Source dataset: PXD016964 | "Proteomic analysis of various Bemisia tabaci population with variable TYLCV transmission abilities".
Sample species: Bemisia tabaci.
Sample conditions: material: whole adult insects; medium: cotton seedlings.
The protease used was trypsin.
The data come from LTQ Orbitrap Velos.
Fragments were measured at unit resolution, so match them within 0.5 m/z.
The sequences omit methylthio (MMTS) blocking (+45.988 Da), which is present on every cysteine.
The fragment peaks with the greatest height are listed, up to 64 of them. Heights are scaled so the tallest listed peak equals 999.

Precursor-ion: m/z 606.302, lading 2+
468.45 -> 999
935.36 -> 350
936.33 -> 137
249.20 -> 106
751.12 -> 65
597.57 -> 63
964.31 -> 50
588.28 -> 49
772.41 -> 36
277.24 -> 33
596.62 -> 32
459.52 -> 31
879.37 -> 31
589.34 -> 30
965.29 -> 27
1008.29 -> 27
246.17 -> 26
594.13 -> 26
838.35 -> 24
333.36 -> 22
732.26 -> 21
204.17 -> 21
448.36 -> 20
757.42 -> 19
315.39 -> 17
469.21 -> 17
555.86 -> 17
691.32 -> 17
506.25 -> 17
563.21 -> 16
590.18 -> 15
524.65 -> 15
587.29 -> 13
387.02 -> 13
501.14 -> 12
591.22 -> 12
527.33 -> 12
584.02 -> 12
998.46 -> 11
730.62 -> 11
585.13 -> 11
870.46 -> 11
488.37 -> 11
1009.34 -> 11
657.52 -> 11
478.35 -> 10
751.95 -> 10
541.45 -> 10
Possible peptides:
1) YIPFKDDEGK - very strong, 99%
Elemental formula: C56H82N12O18
Matched intensity: 70%
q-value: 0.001
From protein: Uncharacterized protein (BEMITA_LOCUS9362, A0A9P0F727)
Residues: 123-132
Organism: Bemisia tabaci
Measured neutral mass: 1210.589 Da
Peak assignments: y(8)++ at 468.45 | y(8) at 935.36 | y(8) isotope at 936.33 | a(2) at 249.20 | b(2) at 277.24 | b(7) at 879.37 | b(8) at 1008.29 | y(7) at 838.35 | y(3) at 333.36 | y(2) at 204.17 | y(4) at 448.36 | b(8) isotope at 1009.34